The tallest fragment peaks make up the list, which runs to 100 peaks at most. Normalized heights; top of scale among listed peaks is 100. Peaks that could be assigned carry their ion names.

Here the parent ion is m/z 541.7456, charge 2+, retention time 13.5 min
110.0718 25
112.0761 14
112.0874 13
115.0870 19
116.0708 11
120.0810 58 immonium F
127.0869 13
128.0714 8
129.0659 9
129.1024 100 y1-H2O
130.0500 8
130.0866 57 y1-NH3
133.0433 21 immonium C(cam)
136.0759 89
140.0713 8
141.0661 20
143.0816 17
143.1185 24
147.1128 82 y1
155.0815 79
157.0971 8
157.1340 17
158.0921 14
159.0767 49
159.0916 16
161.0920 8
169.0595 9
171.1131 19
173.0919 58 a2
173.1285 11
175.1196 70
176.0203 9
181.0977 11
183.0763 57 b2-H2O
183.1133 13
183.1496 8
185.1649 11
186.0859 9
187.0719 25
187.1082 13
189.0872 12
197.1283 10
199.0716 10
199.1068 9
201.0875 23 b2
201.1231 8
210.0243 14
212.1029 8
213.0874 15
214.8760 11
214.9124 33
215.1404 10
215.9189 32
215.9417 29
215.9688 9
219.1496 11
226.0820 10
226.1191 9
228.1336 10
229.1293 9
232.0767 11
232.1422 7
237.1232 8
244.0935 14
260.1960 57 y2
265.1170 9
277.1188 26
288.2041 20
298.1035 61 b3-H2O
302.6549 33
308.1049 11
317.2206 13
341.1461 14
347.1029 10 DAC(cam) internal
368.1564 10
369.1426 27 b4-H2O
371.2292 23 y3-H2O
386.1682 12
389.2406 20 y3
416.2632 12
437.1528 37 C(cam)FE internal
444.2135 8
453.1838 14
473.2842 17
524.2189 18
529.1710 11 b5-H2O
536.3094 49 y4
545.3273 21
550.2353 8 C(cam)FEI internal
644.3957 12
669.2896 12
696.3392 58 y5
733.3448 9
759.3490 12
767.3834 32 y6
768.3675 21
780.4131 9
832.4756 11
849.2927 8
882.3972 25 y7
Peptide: EADAC(cam)FEIK [very strong, 99%]
PTMs: carbamidomethylation on C5 | Elemental formula: C46H71N11O17S | Calculated mass: 1081.4750 Da | Matched intensity: 40% | Backbone bonds with an ion: 7 of 8 | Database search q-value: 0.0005 | Measured neutral mass: 1081.477 Da | Order taken from the database: E1-A2

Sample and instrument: Sample: Brachypodium distachyon. The sample: material: leaf; health: healthy; extract: co-immunoprecipitation eluate, in-gel trypsin digest. Cleavage enzyme: trypsin. Data were collected with HCD fragmentation on Q Exactive HF.